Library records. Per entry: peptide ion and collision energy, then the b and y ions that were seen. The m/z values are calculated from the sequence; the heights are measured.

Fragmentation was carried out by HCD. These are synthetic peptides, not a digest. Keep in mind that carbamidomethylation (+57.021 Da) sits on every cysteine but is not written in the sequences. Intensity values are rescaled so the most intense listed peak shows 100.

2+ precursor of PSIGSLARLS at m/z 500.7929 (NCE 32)
• 106.050 / 6 y1
• 219.134 / 3 y2
• 298.176 / 6 b3
• 355.198 / 6 b4
• 391.730 / 3 b8(2+)
• 448.272 / 6 b9(2+)
• 646.388 / 16 y6
• 703.410 / 3 y7
• 782.452 / 6 b8
• 903.526 / 100 y9

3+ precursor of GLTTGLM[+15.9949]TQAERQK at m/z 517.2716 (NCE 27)
• 171.113 / 13 b2
• 272.160 / 5 b3
• 431.272 / 2 y3
• 504.251 / 5 y8(2+)
• 560.315 / 2 y4
• 560.793 / 5 y9(2+)
• 589.303 / 43 y10(2+)
• 631.352 / 7 y5
• 639.827 / 47 y11(2+)
• 690.349 / 100 b7
• 759.411 / 2 y6
• 860.458 / 3 y7

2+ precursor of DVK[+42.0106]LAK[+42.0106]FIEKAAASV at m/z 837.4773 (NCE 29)
• 205.118 / 26 y2
• 276.155 / 12 y3
• 385.208 / 100 b3
• 498.292 / 31 b4
• 546.325 / 7 y6
• 569.329 / 25 b5
• 628.866 / 68 b10(2+)
• 664.385 / 34 b11(2+)
• 699.903 / 7 b12(2+)
• 739.435 / 40 b6
• 788.451 / 22 y8
• 886.503 / 13 b7
• 935.520 / 10 y9
• 999.587 / 26 b8
• 1128.630 / 27 b9
• 1176.662 / 29 y11
• 1289.746 / 23 y12
• 1398.799 / 24 b12

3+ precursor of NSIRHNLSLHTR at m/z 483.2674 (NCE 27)
• 175.119 / 10 y1
• 202.082 / 10 b2
• 207.116 / 5 y3(2+)
• 263.658 / 5 y4(2+)
• 276.167 / 5 y2
• 304.667 / 14 b5(2+)
• 307.174 / 10 y5(2+)
• 361.688 / 67 b6(2+)
• 413.226 / 33 y3
• 418.230 / 38 b7(2+)
• 461.746 / 33 b8(2+)
• 471.267 / 10 b4
• 489.267 / 5 y8(2+)
• 526.310 / 33 y4
• 567.318 / 24 y9(2+)
• 608.326 / 19 b5
• 613.342 / 100 y5
• 623.860 / 48 y10(2+)
• 667.376 / 52 y11(2+)
• 722.369 / 14 b6
• 726.426 / 19 y6
• 840.469 / 10 y7

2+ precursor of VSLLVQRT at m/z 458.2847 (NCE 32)
• 187.108 / 22 b2
• 276.167 / 5 y2
• 300.192 / 7 b3
• 308.692 / 3 y5(2+)
• 404.225 / 33 y3
• 413.276 / 5 b4
• 503.294 / 100 y4
• 616.378 / 91 y5
• 729.462 / 61 y6
• 816.494 / 73 y7

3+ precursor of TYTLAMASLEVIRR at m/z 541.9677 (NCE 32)
• 175.119 / 6 y1
• 265.118 / 11 b2
• 366.166 / 3 b3
• 436.769 / 2 y7(2+)
• 472.288 / 5 y8(2+)
• 537.808 / 13 y9(2+)
• 543.373 / 2 y4
• 573.327 / 37 y10(2+)
• 629.869 / 28 y11(2+)
• 680.392 / 100 y12(2+)
• 761.924 / 6 y13(2+)

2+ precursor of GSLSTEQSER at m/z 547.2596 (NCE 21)
• 145.061 / 4 b2
• 175.119 / 5 y1
• 258.145 / 14 b3
• 304.162 / 5 y2
• 345.177 / 25 b4
• 375.175 / 2 y6(2+)
• 391.194 / 17 y3
• 418.691 / 9 y7(2+)
• 446.225 / 4 b5
• 475.233 / 60 y8(2+)
• 518.749 / 5 y9(2+)
• 519.252 / 25 y4
• 575.267 / 4 b6
• 648.295 / 33 y5
• 703.326 / 4 b7
• 749.342 / 54 y6
• 790.358 / 2 b8
• 836.374 / 100 y7
• 919.400 / 2 b9
• 949.458 / 8 y8

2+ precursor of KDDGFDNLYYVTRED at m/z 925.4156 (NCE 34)
• 244.129 / 36 b2
• 263.087 / 1 y2
• 359.156 / 49 b3
• 416.178 / 7 b4
• 419.188 / 24 y3
• 520.236 / 61 y4
• 563.246 / 21 b5
• 616.267 / 2 b10(2+)
• 619.305 / 58 y5
• 678.273 / 42 b6
• 716.325 / 2 b12(2+)
• 746.341 / 2 y12(2+)
• 782.368 / 96 y6
• 792.316 / 11 b7
• 794.376 / 8 b13(2+)
• 858.897 / 10 b14(2+)
• 905.400 / 14 b8
• 945.431 / 100 y7
• 1058.515 / 32 y8
• 1068.463 / 11 b9
• 1172.558 / 58 y9
• 1231.527 / 6 b10
• 1287.585 / 35 y10
• 1330.595 / 4 b11
• 1434.654 / 6 y11
• 1491.675 / 15 y12
• 1606.702 / 5 y13

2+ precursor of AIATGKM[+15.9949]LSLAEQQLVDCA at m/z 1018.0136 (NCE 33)
• 185.128 / 49 b2
• 250.086 / 100 y2
• 256.166 / 24 b3
• 357.213 / 15 b4
• 365.113 / 54 y3
• 414.235 / 7 b5
• 445.244 / 7 b9(2+)
• 464.181 / 15 y4
• 501.786 / 12 b10(2+)
• 537.305 / 15 b11(2+)
• 542.330 / 14 b6
• 577.265 / 15 y5
• 601.826 / 20 b12(2+)
• 665.855 / 16 b13(2+)
• 689.365 / 22 b7
• 729.885 / 44 b14(2+)
• 786.427 / 21 b15(2+)
• 802.449 / 31 b8
• 889.481 / 39 b9
• 1002.565 / 37 b10
• 1073.602 / 34 b11
• 1202.645 / 33 b12
• 1330.703 / 18 b13
• 1458.762 / 9 b14
• 1571.846 / 4 b15

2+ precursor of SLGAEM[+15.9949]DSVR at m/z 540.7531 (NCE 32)
• 175.119 / 9 y1
• 201.123 / 33 b2
• 258.145 / 24 b3
• 274.187 / 4 y2
• 312.145 / 2 y5(2+)
• 329.182 / 3 b4
• 361.219 / 13 y3
• 376.666 / 6 y6(2+)
• 412.184 / 5 y7(2+)
• 440.695 / 7 y8(2+)
• 458.225 / 1 b5
• 476.246 / 14 y4
• 497.237 / 5 y9(2+)
• 623.282 / 21 y5
• 752.324 / 27 y6
• 823.361 / 12 y7
• 880.383 / 100 y8

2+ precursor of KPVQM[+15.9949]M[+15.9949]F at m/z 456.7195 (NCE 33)
• 166.086 / 45 y1
• 226.155 / 35 b2
• 227.145 / 22 b4(2+)
• 300.662 / 100 b5(2+)
• 313.122 / 30 y2
• 325.223 / 46 b3
• 374.180 / 5 b6(2+)
• 453.282 / 93 b4
• 460.157 / 18 y3
• 588.216 / 4 y4
• 600.317 / 86 b5
• 747.353 / 21 b6
• 784.337 / 5 y6